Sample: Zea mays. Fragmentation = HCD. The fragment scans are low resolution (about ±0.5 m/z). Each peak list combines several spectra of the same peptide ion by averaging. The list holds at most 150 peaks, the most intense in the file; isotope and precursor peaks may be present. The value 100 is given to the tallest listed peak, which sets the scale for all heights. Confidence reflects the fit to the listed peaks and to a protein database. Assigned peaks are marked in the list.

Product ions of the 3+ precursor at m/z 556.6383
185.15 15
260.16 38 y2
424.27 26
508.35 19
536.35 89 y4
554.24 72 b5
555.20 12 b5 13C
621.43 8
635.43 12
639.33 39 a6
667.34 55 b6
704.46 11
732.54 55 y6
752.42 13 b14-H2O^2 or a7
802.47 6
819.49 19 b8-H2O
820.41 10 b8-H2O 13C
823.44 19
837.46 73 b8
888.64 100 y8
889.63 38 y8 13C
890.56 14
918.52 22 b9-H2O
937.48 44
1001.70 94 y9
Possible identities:
  DEN[Deamidated]GHIIGVVPLYLK (good)
Intensity explained: 81%
Order taken from the database: D1-H5, V10-P11, L12-Y13, L14-K15